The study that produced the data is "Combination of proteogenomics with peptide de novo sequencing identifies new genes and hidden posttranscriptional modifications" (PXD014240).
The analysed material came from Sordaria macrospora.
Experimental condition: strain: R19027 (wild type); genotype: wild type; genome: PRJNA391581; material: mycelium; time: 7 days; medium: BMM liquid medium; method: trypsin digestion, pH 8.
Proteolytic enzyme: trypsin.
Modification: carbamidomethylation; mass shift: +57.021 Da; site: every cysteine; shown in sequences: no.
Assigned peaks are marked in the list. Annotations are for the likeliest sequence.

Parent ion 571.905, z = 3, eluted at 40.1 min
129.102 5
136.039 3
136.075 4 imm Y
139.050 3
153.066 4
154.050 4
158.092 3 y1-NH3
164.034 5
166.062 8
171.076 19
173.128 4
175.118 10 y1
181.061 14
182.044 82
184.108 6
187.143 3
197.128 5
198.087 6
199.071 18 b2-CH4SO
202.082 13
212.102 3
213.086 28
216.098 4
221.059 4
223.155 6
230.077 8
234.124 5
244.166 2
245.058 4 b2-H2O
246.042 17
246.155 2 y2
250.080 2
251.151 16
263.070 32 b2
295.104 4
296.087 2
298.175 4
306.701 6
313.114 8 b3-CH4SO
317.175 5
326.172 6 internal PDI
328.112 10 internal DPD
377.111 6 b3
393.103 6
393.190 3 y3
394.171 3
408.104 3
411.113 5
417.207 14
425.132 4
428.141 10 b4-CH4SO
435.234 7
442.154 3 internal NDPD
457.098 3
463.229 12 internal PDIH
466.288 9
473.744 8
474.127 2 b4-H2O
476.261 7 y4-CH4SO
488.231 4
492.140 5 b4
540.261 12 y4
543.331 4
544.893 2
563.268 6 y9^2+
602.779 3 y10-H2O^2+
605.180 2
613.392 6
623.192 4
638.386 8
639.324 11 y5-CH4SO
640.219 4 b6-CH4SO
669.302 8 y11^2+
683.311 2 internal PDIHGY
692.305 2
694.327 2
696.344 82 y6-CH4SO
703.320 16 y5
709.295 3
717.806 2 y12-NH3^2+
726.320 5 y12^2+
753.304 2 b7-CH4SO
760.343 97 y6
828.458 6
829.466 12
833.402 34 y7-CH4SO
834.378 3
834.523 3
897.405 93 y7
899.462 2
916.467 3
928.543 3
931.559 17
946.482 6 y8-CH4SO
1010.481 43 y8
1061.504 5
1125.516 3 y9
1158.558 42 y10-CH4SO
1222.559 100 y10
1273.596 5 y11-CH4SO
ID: DM(+15.99)NDPDIHGYFM(+15.99)AR
Confidence: 0.99
Modified residues: oxidation on M2 and oxidation on M12
Chemical formula: C72H104N20O25S2
Matched intensity: 62%
Backbone bonds with an ion: 12 of 13
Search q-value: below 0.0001
Taxon: Sordaria macrospora
Measured neutral mass: 1712.693 Da
Residues whose order the peaks leave open: D1-M2